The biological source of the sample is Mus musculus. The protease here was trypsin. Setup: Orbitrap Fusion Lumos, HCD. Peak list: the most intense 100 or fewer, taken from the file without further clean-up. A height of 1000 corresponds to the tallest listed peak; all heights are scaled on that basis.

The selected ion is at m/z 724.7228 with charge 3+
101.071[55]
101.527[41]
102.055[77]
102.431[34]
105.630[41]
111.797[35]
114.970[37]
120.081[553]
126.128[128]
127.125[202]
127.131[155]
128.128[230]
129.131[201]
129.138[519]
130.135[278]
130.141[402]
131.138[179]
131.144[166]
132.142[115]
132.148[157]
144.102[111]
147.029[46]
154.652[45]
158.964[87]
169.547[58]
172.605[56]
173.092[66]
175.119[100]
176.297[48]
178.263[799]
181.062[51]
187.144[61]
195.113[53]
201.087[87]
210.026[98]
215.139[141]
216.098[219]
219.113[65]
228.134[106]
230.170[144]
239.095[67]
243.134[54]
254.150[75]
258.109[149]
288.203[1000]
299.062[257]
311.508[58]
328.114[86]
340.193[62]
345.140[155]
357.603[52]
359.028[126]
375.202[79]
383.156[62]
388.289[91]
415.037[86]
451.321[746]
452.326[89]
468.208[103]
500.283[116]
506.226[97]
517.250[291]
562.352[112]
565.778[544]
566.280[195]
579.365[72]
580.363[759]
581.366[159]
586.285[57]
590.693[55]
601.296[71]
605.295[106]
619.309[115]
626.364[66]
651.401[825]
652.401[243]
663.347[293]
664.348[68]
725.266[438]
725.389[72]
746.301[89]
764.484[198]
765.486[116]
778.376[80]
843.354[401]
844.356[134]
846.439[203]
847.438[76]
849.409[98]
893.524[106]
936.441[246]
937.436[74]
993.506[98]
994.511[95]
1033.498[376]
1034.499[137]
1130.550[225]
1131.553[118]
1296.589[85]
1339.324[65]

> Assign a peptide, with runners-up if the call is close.
  ITGEAFVQFASQELAEK[+304.2071] (0.99)

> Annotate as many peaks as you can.
101.071 [imm(Q)]; 102.055 [imm(E)]; 120.081 [imm(F)]; 126.128 [reporter]; 127.125 [reporter]; 127.131 [reporter]; 128.128 [reporter]; 129.131 [reporter]; 129.138 [reporter]; 130.135 [reporter]; 130.141 [reporter]; 131.138 [reporter]; 131.144 [reporter]; 132.142 [reporter]; 132.148 [reporter]; 187.144 [a2]; 215.139 [b2]; 254.150 [b3-H2O]; 258.109 [int GEA]; 345.140 [int SQE]; 375.202 [int FVQ]; 451.321 [y1]; 452.326 [y1 isotope]; 562.352 [y2-H2O]; 580.363 [y2]; 581.366 [y2 isotope]; 601.296 [b6-H2O]; 619.309 [b6]; 651.401 [y3]; 652.401 [y3 isotope]; 764.484 [y4]; 765.486 [y4 isotope]; 846.439 [b8]; 847.438 [b8 isotope]; 893.524 [y5]; 993.506 [b9]; 994.511 [b9 isotope]

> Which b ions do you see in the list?
b2, b6, b8 and b9.